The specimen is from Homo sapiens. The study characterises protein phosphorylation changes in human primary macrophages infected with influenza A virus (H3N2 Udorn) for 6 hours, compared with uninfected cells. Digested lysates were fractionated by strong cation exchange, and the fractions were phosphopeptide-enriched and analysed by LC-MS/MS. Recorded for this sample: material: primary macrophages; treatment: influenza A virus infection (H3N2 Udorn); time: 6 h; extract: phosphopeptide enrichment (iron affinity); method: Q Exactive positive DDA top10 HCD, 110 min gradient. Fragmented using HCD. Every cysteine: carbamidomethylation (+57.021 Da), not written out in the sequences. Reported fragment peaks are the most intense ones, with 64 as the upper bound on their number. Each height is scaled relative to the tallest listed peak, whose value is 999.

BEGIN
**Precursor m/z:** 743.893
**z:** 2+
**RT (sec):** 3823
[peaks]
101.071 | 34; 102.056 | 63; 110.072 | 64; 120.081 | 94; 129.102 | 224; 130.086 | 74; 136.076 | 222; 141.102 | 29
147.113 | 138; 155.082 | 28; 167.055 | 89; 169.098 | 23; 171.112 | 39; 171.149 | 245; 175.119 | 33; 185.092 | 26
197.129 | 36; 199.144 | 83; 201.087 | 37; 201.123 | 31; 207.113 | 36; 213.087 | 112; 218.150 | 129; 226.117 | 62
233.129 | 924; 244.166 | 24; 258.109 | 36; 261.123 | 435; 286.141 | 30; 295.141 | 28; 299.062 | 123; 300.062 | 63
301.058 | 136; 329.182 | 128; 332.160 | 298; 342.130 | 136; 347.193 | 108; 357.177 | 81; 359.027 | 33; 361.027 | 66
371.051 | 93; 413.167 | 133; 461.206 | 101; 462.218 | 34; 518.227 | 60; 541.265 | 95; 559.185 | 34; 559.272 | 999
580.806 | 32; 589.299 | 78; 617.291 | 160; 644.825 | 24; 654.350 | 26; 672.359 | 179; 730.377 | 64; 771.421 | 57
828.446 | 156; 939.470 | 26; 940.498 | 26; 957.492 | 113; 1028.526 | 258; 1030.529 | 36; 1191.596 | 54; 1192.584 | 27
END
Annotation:
  147.11 y1 +K
  218.15 y2 +A
  347.19 y3 +E
  462.22 y4 +D
  559.27 y5 +P
  672.36 y6 +I
  771.42 y7 +V
  828.45 y8 +G
  957.49 y9 +E
  1028.53 y10 +A
  1191.60 y11 +Y
  644.83 y12^2 +P
  199.14 b2 +VV
  129.10 y1-H2O
  130.09 y1-NH3
  201.12 y2-NH3
  329.18 y3-H2O
  541.27 y5-H2O
  654.35 y6-H2O
  939.47 y9-H2O
  171.15 a2
  185.09 internal-PD-CO
  197.13 internal-VP
  201.09 internal-AE
  213.09 internal-PD
  233.13 internal-PY-CO
  258.11 internal-AEG
  261.12 internal-PY
  286.14 internal-EGV
  332.16 internal-PYA
  342.13 internal-PDE
  357.18 internal-AEGV
  413.17 internal-PDEA
  461.21 internal-PYAE
  518.23 internal-PYAEG
  617.29 internal-PYAEGV
  102.06 E immonium
  136.08 Y immonium
Candidate peptides:
  VVPYAEGVIPDEAK, very high, 99%
Molecular formula: C68H107N15O22
Theoretical neutral mass: 1485.7715 Da
Bonds covered: 12 of 13
Protein match: Serine/arginine-rich splicing factor 11 (SRSF11, Q05519)
Position in protein: 107-120
Species: Homo sapiens